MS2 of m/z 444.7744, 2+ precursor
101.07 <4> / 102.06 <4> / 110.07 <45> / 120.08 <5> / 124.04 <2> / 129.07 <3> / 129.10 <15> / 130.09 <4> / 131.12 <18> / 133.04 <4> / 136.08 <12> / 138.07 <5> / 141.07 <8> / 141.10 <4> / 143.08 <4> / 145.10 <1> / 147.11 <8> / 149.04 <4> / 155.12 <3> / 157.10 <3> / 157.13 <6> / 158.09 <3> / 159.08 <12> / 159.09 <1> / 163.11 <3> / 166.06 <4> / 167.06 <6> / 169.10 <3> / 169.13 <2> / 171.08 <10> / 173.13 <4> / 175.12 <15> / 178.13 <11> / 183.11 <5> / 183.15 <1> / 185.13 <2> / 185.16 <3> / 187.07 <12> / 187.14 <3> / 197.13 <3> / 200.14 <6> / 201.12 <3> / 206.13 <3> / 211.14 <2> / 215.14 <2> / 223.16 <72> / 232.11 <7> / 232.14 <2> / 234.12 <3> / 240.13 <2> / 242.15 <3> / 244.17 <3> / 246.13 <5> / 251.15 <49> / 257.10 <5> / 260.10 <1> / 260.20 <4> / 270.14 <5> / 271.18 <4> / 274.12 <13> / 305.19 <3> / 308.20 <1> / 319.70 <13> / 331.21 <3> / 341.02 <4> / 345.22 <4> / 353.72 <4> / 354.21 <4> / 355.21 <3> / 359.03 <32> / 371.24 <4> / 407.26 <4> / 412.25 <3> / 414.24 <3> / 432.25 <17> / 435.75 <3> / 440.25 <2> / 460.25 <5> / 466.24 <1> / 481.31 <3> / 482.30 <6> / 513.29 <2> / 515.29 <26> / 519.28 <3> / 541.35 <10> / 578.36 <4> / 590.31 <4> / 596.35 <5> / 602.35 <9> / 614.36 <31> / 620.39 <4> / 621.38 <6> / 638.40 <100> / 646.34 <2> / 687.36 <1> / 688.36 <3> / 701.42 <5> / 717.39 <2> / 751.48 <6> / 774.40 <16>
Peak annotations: 175.12 (y1); 232.14 (y2); 331.21 (y3); 541.35 (y5); 271.18 (y5²⁺); 638.40 (y6); 319.70 (y6²⁺); 751.48 (y7); 251.15 (b2); 158.09 (y1-NH3); 621.38 (y6-NH3); 223.16 (a2); 129.10 (int. VG-CO); 157.10 (int. VG); 183.15 (int. LP-CO); 211.14 (int. LP); 308.20 (int. LPP); 407.26 (int. PPLV); 110.07 (immonium H)
Best match: HLPPLVGR
Confidence: high
Calculated monoisotopic mass: 887.5341 Da
Mass error: +0.1 ppm
Share of listed intensity explained: 43%
Cleavages seen: 6 of 7
Protein's organism: Homo sapiens
Observed mass: 887.534 Da

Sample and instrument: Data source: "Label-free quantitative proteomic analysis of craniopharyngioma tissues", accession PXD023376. Sample species: Homo sapiens. Sample details: material: tumor tissue; clinical group: papillary craniopharyngioma. For digestion, trypsin was used. Spectra were recorded on Q Exactive Plus using HCD fragmentation.